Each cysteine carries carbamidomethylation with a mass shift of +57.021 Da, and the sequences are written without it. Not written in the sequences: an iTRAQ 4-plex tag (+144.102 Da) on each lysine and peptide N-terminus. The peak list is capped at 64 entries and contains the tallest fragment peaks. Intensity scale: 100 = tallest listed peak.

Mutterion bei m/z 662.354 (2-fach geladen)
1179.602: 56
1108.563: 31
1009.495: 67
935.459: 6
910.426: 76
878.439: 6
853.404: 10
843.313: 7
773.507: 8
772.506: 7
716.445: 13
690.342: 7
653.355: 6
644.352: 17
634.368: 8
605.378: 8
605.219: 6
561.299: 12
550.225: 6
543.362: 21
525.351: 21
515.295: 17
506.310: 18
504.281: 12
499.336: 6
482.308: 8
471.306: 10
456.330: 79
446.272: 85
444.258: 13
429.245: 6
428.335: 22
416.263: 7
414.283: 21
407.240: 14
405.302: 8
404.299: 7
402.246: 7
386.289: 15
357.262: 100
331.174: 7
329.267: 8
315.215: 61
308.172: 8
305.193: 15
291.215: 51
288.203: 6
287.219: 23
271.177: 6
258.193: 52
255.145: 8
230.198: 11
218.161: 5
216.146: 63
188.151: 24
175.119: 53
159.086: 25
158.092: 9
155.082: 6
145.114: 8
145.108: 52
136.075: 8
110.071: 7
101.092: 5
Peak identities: 175.119 = y1 +R, 288.203 = y2 +I, 446.272 = y4 +GT, 561.299 = y5 +D, 690.342 = y6 +E, 853.404 = y7 +Y, 910.426 = y8 +G, 1009.495 = y9 +V, 1108.563 = y10 +V, 216.146 = b1 +A, 315.215 = b2 +V, 414.283 = b3 +V, 471.306 = b4 +G, 634.368 = b5 +Y, 878.439 = b7 +ED, 935.459 = b8 +G, 158.092 = y1-NH3, 271.177 = y2-NH3, 429.245 = y4-NH3, 188.151 = a1, 287.219 = a2, 386.289 = a3, 653.355 = parent-H2O²⁺, 136.075 = immonium Y, 145.108 = tag ion
Putative peptide: AVVGYEDGTIR
P(correct): 0.99
Elemental formula: C55[13C]3H94N15[15N]O19
Theoretical neutral mass: 1322.6952 Da
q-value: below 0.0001
Residues whose order the peaks leave open: none

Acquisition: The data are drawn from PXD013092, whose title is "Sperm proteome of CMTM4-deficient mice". Sample source (organism): Mus musculus. The sample: material: sperm; itraq mix: Cmtm4 knockout and wild type. Enzyme used for proteolysis: trypsin. Acquisition was done on Q Exactive.